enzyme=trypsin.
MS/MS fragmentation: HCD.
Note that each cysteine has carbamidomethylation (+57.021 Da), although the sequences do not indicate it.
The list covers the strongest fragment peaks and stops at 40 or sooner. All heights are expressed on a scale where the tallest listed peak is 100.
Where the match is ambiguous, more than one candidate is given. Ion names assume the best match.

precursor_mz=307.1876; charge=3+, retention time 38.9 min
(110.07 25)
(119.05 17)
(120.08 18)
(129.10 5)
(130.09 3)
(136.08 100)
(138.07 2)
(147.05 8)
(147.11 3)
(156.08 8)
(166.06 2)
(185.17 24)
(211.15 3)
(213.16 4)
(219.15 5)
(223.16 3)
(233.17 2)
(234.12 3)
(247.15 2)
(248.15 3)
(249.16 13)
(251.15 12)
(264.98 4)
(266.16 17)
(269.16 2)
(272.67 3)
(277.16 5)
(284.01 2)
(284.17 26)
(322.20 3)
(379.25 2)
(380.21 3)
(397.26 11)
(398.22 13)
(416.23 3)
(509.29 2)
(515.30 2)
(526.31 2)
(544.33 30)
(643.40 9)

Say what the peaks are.
y_1 147.11 | y_2 284.17 | y_3 397.26 | y_4 544.33 | y_4++ 272.67 | y_5 643.40 | y_5++ 322.20 | b_2 277.16 | y_1-H2O 129.10 | y_1-NH3 130.09 | y_2-H2O 266.16 | y_3-H2O 379.25 | y_4-H2O 526.31 | a_2 249.16 | internal LV-CO 185.17 | internal LV 213.16 | internal VF-CO 219.15 | internal LH-CO 223.16 | internal VF 247.15 | internal LH 251.15 | internal FLH 398.22 | imm. H 110.07 | imm. F 120.08 | imm. Y 136.08

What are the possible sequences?
YLVFLHK 99%

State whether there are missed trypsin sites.
None present.

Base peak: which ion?
The ion at m/z 136.08 is imm. Y, corresponding to the immonium ion of tyrosine.

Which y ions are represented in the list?
y1, y2, y3, y4 and y5.

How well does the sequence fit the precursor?
We calculate m/z 307.1849, so the error is +8.9 ppm.